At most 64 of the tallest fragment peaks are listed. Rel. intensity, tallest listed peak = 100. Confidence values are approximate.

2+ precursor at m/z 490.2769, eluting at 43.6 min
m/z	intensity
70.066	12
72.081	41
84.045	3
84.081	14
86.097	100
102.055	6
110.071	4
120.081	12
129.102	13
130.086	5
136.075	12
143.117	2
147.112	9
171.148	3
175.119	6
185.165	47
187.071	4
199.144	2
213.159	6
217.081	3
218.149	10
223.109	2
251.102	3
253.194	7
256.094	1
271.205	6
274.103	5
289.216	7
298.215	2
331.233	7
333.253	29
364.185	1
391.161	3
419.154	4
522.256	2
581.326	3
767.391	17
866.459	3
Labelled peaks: y1 +K 147.11, y2 +A 218.15, y3 +L 331.23, y5 +SY 581.33, y7 +GE 767.39, y8 +V 866.46, b2 +LV 213.16, y1-H2O 129.10, y1-NH3 130.09, a2 185.17, int. GE 187.07, int. ES 217.08, int. SY-CO 223.11, int. SY 251.10, int. GES-H2O 256.09, int. GES 274.10, int. SYL 364.19, immonium V 72.08, immonium E-H2O 84.05, immonium K-NH3 84.08, immonium L/I 86.10, immonium E 102.06, immonium Y 136.08
Candidates:
* LVGESYLAK - 0.99
Mods: none | Molecular formula: C45H74N10O14 | Theoretical neutral mass: 978.5386 Da | Intensity explained: 76% | Bond coverage: 6 of 8

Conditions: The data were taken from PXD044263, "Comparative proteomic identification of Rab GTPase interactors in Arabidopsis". The analysed material came from Arabidopsis thaliana. Liquid-grown seedling roots treated with NAA; DTSSP crosslinking, microsome solubilisation in CHAPS, anti-GFP magnetic bead co-IP; short SDS-PAGE, in-gel trypsin digestion; C18 nanoLC 60 min gradient, Q Exactive HF, top-12 HCD. Conditions of this sample: strain: Col-0; material: roots; treatment: naphthyl acetic acid; dose: 5 µM; time: 3 days after treatment (17 days growth); medium: 0.3x Murashige and Skoog, 1% sucrose, liquid; extract: anti-GFP co-immunoprecipitation of crosslinked microsomes. The peptides result from digestion with trypsin.